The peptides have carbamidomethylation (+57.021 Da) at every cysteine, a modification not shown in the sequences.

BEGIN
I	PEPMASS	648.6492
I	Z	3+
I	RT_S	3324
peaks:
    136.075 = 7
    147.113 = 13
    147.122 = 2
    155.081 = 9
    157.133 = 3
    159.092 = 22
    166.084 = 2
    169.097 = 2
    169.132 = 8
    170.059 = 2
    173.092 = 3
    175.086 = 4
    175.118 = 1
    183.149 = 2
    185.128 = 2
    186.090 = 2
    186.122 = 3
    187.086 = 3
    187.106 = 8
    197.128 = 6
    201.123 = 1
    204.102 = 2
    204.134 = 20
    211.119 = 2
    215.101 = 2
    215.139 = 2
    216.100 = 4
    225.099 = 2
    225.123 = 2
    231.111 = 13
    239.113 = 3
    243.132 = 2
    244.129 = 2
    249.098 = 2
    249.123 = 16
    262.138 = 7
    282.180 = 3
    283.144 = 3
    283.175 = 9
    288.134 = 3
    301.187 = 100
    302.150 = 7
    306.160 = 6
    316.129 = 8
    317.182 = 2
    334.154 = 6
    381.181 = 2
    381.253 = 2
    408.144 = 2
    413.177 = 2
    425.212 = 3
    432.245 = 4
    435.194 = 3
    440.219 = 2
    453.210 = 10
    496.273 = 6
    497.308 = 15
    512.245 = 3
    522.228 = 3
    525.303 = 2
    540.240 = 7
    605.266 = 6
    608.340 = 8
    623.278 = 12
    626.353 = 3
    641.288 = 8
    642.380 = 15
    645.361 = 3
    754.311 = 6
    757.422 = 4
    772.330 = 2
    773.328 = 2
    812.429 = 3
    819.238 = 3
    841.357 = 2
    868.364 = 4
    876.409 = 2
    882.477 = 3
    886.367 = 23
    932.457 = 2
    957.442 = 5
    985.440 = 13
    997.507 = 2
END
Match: DVTHSTMNVFWEPVPGK
Confidence in the match: confident
Mods: none
Precursor error: +0.5 ppm
Intensity explained: 68%
Protein match: Collagen alpha-1(XII) chain (COL12A1, Q99715)
Neutral mass: 1942.926 Da
Order taken from the database: D1-V2, T3-H4, P13-V14
Ion assignments:
147.113 → y1
155.081 → PG internal
159.092 → imm(W)
169.132 → PV-28 internal
186.122 → y2-18
187.106 → a2
197.128 → PV internal
201.123 → VT internal
204.134 → y2
211.119 → TH-28 internal
215.101 → b2
225.099 → HS internal
239.113 → TH internal
283.175 → y3-18
288.134 → WE-28 internal
301.187 → y3
306.160 → FW-28 internal
316.129 → WE internal
334.154 → FW internal
425.212 → a4
435.194 → b4-18
453.210 → b4
497.308 → y5
512.245 → a5
522.228 → b5-18
540.240 → b5
608.340 → y6-18
623.278 → b6-18
626.353 → y6
641.288 → b6
754.311 → b7-18
772.330 → b7
812.429 → y7
868.364 → b8-18
886.367 → b8
957.442 → a9
985.440 → b9

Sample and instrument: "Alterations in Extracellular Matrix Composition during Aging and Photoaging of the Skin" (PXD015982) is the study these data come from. Taxonomy: Homo sapiens. The proteins underwent trypsin digestion. The data come from LTQ Orbitrap Velos.